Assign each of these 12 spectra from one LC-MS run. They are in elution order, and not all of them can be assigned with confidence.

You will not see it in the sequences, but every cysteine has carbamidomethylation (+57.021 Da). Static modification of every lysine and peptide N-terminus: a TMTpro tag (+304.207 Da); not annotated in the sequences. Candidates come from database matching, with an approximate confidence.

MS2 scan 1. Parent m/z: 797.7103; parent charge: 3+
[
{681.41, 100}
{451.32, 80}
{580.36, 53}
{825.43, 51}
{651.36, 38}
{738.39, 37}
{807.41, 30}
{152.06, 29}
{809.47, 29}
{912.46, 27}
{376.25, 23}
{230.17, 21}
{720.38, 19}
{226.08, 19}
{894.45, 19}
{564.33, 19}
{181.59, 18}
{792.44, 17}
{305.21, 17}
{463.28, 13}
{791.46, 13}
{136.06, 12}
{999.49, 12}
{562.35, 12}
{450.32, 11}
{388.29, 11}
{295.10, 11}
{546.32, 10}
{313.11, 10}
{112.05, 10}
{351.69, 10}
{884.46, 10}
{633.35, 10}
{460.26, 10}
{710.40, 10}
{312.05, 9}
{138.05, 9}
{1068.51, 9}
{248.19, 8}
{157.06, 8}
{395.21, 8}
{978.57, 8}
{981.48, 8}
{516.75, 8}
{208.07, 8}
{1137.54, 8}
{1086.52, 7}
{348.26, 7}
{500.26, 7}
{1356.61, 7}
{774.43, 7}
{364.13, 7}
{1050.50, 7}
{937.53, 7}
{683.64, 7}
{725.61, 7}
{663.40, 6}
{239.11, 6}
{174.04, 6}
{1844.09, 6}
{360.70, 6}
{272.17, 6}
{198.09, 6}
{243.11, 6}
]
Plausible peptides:
* ASTSSSSSSSS[+79.9663]NQQTEK	uncertain, 55%
* ASTSSSSSSS[+79.9663]SNQQTEK	outside chance, 35%
The peaks do not settle the modification site.
Taxon: Mus musculus
Assigned peaks (best match): 243.11 int. NQ; 305.21 tag ion; 348.26 a1; 376.25 b1; 451.32 y1; 460.26 y5-H2O²⁺; 463.28 b2; 546.32 b3-H2O; 562.35 y2-H2O; 564.33 b3; 580.36 y2; 633.35 b4-H2O; 651.36 b4; 663.40 y3-H2O; 681.41 y3; 710.40 a5; 720.38 b5-H2O; 738.39 b5; 791.46 y4-H2O; 792.44 y4-NH3; 807.41 b6-H2O; 809.47 y4; 825.43 b6; 884.46 a7; 894.45 b7-H2O; 912.46 b7; 937.53 y5; 981.48 b8-H2O; 999.49 b8; 1068.51 b9-H2O; 1086.52 b9; 1356.61 b12-H3PO4

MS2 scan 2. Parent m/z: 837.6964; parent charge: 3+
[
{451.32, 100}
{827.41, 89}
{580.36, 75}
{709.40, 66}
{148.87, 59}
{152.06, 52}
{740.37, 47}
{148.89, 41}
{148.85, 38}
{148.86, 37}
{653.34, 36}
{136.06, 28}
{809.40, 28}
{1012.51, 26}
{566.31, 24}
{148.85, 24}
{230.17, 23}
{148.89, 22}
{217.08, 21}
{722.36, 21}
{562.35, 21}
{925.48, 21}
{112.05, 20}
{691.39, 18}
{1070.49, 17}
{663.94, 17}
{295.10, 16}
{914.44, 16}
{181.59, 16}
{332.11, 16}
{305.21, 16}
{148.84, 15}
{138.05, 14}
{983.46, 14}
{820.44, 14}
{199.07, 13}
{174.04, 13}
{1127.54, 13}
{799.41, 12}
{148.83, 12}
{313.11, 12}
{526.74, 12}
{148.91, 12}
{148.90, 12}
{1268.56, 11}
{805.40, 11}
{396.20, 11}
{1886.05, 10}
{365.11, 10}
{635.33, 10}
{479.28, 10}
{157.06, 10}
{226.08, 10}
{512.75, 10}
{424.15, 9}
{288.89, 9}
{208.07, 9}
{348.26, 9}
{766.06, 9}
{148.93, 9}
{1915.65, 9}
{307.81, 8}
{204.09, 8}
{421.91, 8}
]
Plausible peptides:
* SSSSSSSS[+79.9663]SSEDSSEEEK	uncertain, 55%
* SSSSSSSSS[+79.9663]SEDSSEEEK	outside chance, 25%
* SSSSSSSSSS[+79.9663]EDSSEEEK	outside chance, 15%
The peaks do not settle the modification site.
Taxon: Mus musculus
Assigned peaks (best match): 199.07 int. SE-H2O; 217.08 int. SE; 305.21 tag ion; 332.11 int. SED; 451.32 y1; 479.28 b2; 562.35 y2-H2O; 566.31 b3; 580.36 y2; 635.33 b4-H2O; 653.34 b4; 691.39 y3-H2O; 709.40 y3; 722.36 b5-H2O; 740.37 b5; 799.41 a6; 809.40 b6-H2O; 820.44 y4-H2O; 827.41 b6; 914.44 b7; 925.48 y5; 983.46 b8-H3PO4; 1012.51 y6; 1070.49 b9-H3PO4; 1127.54 y7

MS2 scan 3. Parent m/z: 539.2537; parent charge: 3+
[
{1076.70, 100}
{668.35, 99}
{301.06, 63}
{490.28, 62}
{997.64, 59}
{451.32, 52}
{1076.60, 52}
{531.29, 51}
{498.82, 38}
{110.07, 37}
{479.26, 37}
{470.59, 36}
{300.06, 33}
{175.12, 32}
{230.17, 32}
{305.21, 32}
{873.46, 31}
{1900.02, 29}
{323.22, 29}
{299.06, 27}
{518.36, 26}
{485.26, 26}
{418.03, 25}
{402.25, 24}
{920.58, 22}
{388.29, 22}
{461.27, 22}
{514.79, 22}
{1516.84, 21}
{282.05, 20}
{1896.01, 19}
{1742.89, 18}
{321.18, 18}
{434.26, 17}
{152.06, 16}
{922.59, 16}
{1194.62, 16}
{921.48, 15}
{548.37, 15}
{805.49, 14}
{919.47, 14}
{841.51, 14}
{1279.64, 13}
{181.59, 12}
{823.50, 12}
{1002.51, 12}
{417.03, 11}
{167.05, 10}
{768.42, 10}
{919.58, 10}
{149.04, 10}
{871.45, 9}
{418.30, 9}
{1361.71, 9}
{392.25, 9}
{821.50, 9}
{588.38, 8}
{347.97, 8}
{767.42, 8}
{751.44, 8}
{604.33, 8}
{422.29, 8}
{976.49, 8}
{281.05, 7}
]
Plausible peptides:
* ETS[+79.9663]M[+15.9949]VHELNR	favoured, 70%
* ET[+79.9663]SM[+15.9949]VHELNR	outside chance, 25%
The peaks do not settle the modification site.
Taxon: Mus musculus
Assigned peaks (best match): 110.07 immonium H; 175.12 y1; 305.21 tag ion; 402.25 y3; 434.26 b1; 531.29 y4; 604.33 b3-H3PO4; 668.35 y5; 767.42 y6

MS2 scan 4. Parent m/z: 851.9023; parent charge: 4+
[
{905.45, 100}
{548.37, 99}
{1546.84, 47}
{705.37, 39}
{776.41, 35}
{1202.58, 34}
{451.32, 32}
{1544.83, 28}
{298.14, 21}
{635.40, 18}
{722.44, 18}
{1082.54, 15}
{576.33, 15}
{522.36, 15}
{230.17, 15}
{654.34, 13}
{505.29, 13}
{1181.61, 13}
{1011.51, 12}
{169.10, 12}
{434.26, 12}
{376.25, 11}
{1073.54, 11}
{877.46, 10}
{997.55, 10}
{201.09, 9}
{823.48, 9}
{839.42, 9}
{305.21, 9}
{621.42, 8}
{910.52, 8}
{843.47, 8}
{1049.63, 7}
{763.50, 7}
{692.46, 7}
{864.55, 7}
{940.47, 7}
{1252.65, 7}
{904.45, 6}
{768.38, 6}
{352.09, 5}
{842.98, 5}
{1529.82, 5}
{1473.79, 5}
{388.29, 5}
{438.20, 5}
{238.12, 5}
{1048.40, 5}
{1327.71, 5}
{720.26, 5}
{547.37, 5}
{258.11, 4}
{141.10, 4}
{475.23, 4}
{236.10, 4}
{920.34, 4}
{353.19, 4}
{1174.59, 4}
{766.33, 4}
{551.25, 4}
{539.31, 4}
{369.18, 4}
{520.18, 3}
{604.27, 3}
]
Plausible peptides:
* EAAEAEPAEPSS[+79.9663]PAAEAEGASASSTSSPK	favoured, 70%
* EAAEAEPAEPS[+79.9663]SPAAEAEGASASSTSSPK	outside chance, 15%
* EAAEAEPAEPSSPAAEAEGAS[+79.9663]ASSTSSPK	outside chance, 15%
The peaks do not settle the modification site.
Taxon: Mus musculus
Assigned peaks (best match): 141.10 int. PA-CO; 169.10 int. PA; 201.09 int. AE; 258.11 int. AEG; 298.14 int. AEP; 305.21 tag ion; 352.09 int. PSS[+79.9663]; 369.18 int. AEPA; 434.26 b1; 451.32 y1; 505.29 b2; 520.18 int. PSS[+79.9663]PA; 548.37 y2; 576.33 b3; 635.40 y3; 705.37 b4; 722.44 y4; 776.41 b5; 823.48 y5; 877.46 a6; 905.45 b6; 910.52 y6; 997.55 y7; 1073.54 b8; 1174.59 a9; 1202.58 b9

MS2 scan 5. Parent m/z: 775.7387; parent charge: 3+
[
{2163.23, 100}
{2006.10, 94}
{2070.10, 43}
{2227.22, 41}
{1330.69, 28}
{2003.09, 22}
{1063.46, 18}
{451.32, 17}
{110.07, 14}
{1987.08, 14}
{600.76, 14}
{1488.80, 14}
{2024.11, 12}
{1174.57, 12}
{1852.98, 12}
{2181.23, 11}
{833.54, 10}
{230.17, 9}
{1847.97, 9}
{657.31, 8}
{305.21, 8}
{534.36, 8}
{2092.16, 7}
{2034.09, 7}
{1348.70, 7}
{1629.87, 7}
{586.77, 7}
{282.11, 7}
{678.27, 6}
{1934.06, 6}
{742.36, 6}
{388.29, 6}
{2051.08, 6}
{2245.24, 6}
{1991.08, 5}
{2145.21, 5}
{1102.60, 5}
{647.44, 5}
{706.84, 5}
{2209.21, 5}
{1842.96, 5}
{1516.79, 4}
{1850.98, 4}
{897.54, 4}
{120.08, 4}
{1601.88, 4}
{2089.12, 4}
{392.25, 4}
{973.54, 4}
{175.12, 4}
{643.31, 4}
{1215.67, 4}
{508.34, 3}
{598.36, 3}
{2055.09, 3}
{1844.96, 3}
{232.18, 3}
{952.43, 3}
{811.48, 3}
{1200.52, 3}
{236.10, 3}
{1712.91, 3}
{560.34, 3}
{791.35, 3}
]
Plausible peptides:
* SVS[+79.9663]QERLEDSVLM[+15.9949]K	probable, 85%
* another sequence or form	outside chance, 15%
PTMs: phosphorylation on S3 and oxidation on M13; Chemical formula: C83[13C]14H168N21[15N]4O35PS; Intensity explained: 15%; Bonds covered: 4 of 13; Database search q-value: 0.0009; Taxon: Mus musculus; Order taken from the database: V2-D9, S10-L12
Assigned peaks: 305.21 tag ion; 392.25 b1; 451.32 y1; 534.36 y2-CH4SO; 560.34 b3-H3PO4; 598.36 y2; 647.44 y3-CH4SO; 833.54 y5-CH4SO; 897.54 y5; 973.54 b6-H3PO4; 1215.67 b8-H3PO4; 1330.69 b9-H3PO4; 1516.79 b11-H3PO4; 1629.87 b12-H3PO4

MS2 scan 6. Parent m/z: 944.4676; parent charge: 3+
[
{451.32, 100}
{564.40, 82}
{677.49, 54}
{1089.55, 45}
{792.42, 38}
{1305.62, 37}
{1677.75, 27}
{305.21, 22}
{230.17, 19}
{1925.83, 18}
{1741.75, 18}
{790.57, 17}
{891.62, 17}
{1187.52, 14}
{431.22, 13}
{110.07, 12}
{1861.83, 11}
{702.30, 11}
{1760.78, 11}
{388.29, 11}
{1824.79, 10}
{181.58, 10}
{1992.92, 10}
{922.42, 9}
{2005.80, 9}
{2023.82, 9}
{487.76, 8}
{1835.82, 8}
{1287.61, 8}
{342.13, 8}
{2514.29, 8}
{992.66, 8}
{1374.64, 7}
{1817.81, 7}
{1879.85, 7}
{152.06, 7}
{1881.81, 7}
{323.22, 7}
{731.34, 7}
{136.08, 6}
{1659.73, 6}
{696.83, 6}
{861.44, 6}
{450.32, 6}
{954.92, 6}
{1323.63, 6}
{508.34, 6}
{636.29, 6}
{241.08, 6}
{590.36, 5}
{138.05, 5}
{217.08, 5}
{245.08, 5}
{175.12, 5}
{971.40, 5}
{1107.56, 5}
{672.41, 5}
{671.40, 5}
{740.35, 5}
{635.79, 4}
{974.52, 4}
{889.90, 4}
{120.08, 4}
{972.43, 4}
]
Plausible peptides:
* ERSDS[+79.9663]LDTDSSM[+15.9949]DTTLILK	probable, 95%
PTMs: phosphorylation on S5 and oxidation on M12; Chemical formula: C102[13C]14H198N25[15N]4O47PS; Intensity explained: 62%; Bonds covered: 10 of 18; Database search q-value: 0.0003; Taxon: Mus musculus; Order taken from the database: E1-R2, S3-D4, S5-D7, T8-D9, S10-D13
Assigned peaks: 217.08 int. DT; 305.21 tag ion; 431.22 b5-H3PO4²⁺; 451.32 y1; 487.76 b6-H3PO4²⁺; 564.40 y2; 590.36 b2; 635.79 b8-H2O²⁺; 677.49 y3; 696.83 b10-H3PO4²⁺; 702.30 b9²⁺; 740.35 b11-H3PO4²⁺; 790.57 y4; 792.42 b4; 861.44 b5-H3PO4; 891.62 y5; 972.43 b15-H3PO4²⁺; 974.52 b6-H3PO4; 992.66 y6; 1089.55 b7-H3PO4; 1187.52 b7; 1305.62 b9-H3PO4; 1741.75 b13-H3PO4; 2023.82 b15-H2O

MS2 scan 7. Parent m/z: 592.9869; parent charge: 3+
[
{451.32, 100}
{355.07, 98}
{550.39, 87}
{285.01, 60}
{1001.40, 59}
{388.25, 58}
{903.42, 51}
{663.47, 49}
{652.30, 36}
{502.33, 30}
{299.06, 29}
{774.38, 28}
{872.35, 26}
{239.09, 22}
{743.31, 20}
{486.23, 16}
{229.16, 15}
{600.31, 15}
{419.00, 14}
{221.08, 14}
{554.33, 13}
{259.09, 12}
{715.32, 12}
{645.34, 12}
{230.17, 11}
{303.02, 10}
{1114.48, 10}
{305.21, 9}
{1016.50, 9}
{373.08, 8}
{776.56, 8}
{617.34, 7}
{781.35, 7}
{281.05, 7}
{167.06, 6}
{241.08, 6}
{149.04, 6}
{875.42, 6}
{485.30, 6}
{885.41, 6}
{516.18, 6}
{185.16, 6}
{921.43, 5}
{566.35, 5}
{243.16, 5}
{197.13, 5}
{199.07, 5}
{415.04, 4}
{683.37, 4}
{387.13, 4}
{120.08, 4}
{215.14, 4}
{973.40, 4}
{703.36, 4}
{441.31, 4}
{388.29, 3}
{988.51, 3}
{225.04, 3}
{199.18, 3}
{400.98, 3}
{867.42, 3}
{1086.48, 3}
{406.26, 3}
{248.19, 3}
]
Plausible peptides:
* T[+79.9663]PCEEILVK	secure, 99%
PTMs: phosphorylation on T1; Chemical formula: C63[13C]14H132N13[15N]4O25PS; Intensity explained: 49%; Bonds covered: 7 of 8; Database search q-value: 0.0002; Taxon: Mus musculus; Order taken from the database: P2-C3
Assigned peaks: 241.08 int. EE-H2O; 259.09 int. EE; 305.21 tag ion; 387.13 int. PCE; 451.32 y1; 485.30 b2-H3PO4; 486.23 b1; 516.18 int. PCEE; 550.39 y2; 645.34 b3-H3PO4; 663.47 y3; 715.32 a3; 743.31 b3; 774.38 b4-H3PO4; 776.56 y4; 872.35 b4; 903.42 b5-H3PO4; 973.40 a5; 1001.40 b5; 1016.50 b6-H3PO4; 1086.48 a6; 1114.48 b6

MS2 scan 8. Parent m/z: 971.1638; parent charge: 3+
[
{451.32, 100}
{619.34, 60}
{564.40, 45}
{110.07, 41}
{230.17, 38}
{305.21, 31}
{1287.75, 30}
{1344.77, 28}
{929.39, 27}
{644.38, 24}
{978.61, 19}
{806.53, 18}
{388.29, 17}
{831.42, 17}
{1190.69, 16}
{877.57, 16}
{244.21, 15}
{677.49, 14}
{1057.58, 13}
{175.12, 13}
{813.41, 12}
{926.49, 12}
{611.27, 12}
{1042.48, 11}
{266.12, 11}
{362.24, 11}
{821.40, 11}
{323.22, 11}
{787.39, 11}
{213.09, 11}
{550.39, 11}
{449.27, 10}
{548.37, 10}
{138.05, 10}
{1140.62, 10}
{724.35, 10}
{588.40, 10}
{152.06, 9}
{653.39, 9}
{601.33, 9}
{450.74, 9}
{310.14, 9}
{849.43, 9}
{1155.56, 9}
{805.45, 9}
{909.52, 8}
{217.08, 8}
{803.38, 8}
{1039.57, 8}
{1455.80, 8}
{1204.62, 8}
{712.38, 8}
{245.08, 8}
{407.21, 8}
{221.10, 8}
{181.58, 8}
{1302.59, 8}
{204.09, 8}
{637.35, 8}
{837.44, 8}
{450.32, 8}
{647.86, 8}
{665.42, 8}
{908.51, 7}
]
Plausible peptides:
* GSTS[+79.9663]PDLLM[+15.9949]HQGPPDTAEIIK	probable, 85%
* GST[+79.9663]SPDLLM[+15.9949]HQGPPDTAEIIK	outside chance, 15%
The peaks do not settle the modification site.
PTMs: phosphorylation on S4 and oxidation on M9; Chemical formula: C111[13C]14H206N27[15N]4O43PS; Intensity explained: 63%; Bonds covered: 15 of 20; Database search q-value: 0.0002; Order taken from the database: T3-D6, H10-Q11, P14-D15
Assigned peaks (best match): 110.07 immonium H; 213.09 int. PD; 217.08 int. DT; 266.12 int. HQ; 305.21 tag ion; 310.14 int. PPD; 362.24 b1; 449.27 b2; 451.32 y1; 564.40 y2; 611.27 int. PPDTAE; 619.34 b4-H3PO4; 644.38 y9²⁺; 677.49 y3; 805.45 y12²⁺; 806.53 y4; 831.42 b6-H3PO4; 877.57 y5; 929.39 b6; 978.61 y6; 1042.48 b7; 1057.58 b8-H3PO4; 1155.56 b8; 1190.69 y8; 1204.62 b9-H3PO4; 1287.75 y9; 1302.59 b9; 1344.77 y10; 1455.80 y11-NH3

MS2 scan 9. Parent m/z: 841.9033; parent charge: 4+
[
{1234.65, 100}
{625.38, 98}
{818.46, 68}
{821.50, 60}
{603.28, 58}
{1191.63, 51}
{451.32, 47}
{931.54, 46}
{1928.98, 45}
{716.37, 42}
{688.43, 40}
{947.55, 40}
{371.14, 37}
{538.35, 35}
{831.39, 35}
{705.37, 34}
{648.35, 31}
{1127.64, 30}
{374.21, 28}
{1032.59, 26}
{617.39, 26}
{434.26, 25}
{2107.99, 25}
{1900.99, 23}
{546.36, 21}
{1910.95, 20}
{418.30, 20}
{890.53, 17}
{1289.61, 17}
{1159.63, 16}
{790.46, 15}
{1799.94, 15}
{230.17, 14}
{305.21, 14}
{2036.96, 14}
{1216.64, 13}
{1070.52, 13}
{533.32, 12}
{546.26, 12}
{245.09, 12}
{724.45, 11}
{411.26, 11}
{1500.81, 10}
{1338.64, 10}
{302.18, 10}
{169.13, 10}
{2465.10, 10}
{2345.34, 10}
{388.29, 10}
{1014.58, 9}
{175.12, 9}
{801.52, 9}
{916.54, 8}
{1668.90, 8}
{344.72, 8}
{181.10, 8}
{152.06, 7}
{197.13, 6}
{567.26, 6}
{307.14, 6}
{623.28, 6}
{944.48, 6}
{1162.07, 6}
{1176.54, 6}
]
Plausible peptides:
* LQAALDNEAGGRPAMEPGNGS[+79.9663]LDLGGDAAGR	secure, 99%
PTMs: phosphorylation on S21; Chemical formula: C129[13C]7H224N41[15N]2O52PS; Intensity explained: 36%; Bonds covered: 18 of 30; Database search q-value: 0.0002; Taxon: Mus musculus; Order taken from the database: N7-E8, A9-R12, P13-A14, P17-S21, G26-D27, A28-G30
Assigned peaks: 175.12 y1; 305.21 tag ion; 374.21 y4; 418.30 b1; 546.26 y6; 546.36 b2; 603.28 y7; 617.39 b3; 688.43 b4; 716.37 y8; 801.52 b5; 831.39 y9; 916.54 b6; 944.48 y10; 1070.52 y12-H3PO4; 1159.63 b8; 1162.07 b21-H3PO4²⁺; 1338.64 y15-H3PO4; 1500.81 b12; 1668.90 b14; 1799.94 b15; 1900.99 a16; 1910.95 b16-H2O; 1928.98 b16; 2036.96 y22-H3PO4; 2107.99 y23-H3PO4

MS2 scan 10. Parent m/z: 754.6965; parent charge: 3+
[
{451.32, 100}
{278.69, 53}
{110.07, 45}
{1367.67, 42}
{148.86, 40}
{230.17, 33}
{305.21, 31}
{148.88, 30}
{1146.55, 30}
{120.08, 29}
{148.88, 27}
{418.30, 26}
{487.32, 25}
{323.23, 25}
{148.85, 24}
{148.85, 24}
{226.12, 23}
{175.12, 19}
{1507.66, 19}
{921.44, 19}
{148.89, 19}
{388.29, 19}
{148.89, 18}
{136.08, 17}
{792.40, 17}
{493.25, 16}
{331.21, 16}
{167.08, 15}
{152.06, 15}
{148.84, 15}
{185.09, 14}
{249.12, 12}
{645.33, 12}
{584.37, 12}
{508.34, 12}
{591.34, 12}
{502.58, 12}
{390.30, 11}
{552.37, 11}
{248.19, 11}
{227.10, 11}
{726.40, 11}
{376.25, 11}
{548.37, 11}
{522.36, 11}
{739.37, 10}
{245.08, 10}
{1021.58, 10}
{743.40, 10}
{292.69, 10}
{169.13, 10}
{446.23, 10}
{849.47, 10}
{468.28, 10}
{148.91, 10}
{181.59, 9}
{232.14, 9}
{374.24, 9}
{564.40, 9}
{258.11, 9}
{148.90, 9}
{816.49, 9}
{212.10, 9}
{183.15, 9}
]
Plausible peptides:
* LS[+79.9663]PPYSSPQEFAQDVGR	probable, 90%
PTMs: phosphorylation on S2; Chemical formula: C91[13C]7H150N23[15N]2O34P; Intensity explained: 24%; Bonds covered: 9 of 16; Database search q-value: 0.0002; Taxon: Mus musculus; Order taken from the database: S2-S7, P8-Q9, A12-Q13
Assigned peaks: 120.08 immonium F; 136.08 immonium Y; 175.12 y1; 232.14 y2; 305.21 tag ion; 331.21 y3; 390.30 a1; 418.30 b1; 446.23 y4; 487.32 b2-H3PO4; 584.37 b3-H3PO4; 645.33 y6; 792.40 y7; 921.44 y8; 1146.55 y10

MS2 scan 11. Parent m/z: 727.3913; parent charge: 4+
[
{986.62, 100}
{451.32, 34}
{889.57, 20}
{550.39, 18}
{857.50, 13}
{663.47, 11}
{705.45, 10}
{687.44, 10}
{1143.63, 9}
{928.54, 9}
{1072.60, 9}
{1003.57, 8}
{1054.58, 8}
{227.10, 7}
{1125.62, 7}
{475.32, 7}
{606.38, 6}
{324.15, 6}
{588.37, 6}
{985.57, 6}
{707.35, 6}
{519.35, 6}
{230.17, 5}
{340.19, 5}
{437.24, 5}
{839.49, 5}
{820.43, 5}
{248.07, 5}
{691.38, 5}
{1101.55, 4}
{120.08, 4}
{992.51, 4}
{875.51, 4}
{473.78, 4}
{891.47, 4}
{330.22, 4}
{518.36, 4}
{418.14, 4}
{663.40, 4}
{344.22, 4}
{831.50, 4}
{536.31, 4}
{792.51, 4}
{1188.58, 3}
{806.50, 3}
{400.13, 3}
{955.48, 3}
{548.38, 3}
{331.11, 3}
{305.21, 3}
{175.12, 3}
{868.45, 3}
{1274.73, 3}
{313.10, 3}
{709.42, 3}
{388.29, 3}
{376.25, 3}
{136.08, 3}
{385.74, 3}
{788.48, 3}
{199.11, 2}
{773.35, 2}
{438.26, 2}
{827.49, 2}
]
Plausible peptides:
* TLSVTS[+79.9663]AGSALSCSTIPPELVK	probable, 85%
* TLSVT[+79.9663]SAGSALSCSTIPPELVK	outside chance, 10%
The peaks do not settle the modification site.
PTMs: phosphorylation on S6; Chemical formula: C111[13C]14H215N26[15N]4O43PS; Intensity explained: 63%; Bonds covered: 12 of 21; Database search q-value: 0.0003; Taxon: Mus musculus; Order taken from the database: T1-L2, S6-G8, A10-I16
Assigned peaks (best match): 199.11 int. PE-CO; 227.10 int. PE; 248.07 int. SC; 305.21 tag ion; 324.15 int. PPE; 340.19 int. PEL; 437.24 int. IPPE; 451.32 y1; 519.35 b2; 536.31 int. PPELV; 550.39 y2; 588.37 b3-H2O; 606.38 b3; 663.47 y3; 687.44 b4-H2O; 705.45 b4; 788.48 b5-H2O; 792.51 y4; 806.50 b5; 875.51 b6-H3PO4; 889.57 y5; 955.48 b6-H2O; 986.62 y6; 1003.57 b8-H3PO4; 1101.55 b8; 1188.58 b9; 1274.73 b11-H3PO4

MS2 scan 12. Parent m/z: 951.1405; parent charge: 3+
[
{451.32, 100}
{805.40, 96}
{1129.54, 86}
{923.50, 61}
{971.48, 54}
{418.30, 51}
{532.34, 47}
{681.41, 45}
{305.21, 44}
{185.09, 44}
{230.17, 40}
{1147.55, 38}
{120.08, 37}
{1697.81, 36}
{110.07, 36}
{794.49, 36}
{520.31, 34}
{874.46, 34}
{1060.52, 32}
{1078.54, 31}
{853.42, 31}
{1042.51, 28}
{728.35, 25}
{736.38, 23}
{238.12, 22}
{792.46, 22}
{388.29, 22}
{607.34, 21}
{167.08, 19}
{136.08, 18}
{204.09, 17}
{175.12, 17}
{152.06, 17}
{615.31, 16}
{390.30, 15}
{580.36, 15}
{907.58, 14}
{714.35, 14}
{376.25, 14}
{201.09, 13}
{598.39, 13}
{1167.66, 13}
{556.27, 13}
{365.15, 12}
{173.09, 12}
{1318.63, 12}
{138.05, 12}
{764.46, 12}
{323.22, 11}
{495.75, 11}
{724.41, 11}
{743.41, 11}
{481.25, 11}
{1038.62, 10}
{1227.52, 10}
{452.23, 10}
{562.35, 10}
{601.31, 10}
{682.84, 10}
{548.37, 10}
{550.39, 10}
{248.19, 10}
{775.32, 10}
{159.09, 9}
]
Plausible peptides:
* INPYMSS[+79.9663]PCHIEMILTEK	favoured, 80%
* INPYMS[+79.9663]SPCHIEMILTEK	outside chance, 15%
The peaks do not settle the modification site.
Assigned peaks (best match): 110.07 immonium H; 136.08 immonium Y; 305.21 tag ion; 390.30 a1; 418.30 b1; 451.32 y1; 532.34 b2; 562.35 y2-H2O; 580.36 y2; 681.41 y3; 764.46 a4; 792.46 b4; 794.49 y4; 907.58 y5; 923.50 b5; 1038.62 y6; 1167.66 y7

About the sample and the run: Biological source: Mus musculus. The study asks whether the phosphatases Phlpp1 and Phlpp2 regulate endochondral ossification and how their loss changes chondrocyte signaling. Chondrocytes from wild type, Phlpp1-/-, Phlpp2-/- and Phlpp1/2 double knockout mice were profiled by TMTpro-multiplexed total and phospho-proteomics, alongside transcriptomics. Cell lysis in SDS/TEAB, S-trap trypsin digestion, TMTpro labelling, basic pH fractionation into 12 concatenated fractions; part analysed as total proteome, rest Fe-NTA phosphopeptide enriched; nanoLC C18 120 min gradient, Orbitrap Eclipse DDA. The peptides come from proteins digested with trypsin.